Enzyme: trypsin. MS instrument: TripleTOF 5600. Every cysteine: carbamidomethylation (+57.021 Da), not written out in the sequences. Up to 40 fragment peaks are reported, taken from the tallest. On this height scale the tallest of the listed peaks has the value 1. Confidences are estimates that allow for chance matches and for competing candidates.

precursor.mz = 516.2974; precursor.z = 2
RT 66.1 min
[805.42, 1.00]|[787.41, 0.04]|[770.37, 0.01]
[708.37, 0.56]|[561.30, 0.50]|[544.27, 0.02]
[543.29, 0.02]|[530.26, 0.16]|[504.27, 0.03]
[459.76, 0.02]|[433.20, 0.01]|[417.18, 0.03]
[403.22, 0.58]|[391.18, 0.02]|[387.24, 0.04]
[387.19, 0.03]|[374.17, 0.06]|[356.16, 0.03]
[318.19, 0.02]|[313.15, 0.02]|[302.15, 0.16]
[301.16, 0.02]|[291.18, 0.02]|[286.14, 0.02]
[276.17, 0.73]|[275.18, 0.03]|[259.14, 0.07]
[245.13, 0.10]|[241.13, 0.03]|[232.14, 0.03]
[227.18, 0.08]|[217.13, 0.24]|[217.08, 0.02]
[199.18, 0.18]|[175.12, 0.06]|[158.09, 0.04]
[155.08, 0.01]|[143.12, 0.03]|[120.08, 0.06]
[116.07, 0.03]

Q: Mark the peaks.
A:
  175.12 y1 +R
  276.17 y2 +T
  504.27 y4 +ID
  561.30 y5 +G
  708.37 y6 +F
  805.42 y7 +P
  403.22 y7^2+
  459.76 y8^2+ +L
  227.18 b2 +IL
  158.09 y1-NH3
  259.14 y2-NH3
  374.17 y3-NH3
  543.29 y5-H2O
  544.27 y5-NH3
  787.41 y7-H2O
  199.18 a2
  217.13 int PF-CO
  245.13 int PF
  286.14 int GID
  302.15 int PFG
  530.26 int PFGID
  120.08 imm F

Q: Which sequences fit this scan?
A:
* ILPFGIDTR | 99%

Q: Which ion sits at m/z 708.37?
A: Identity of m/z 708.37: y6 - the last 6 residues (FGIDTR), charge 1+.

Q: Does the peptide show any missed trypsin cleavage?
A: Zero missed sites.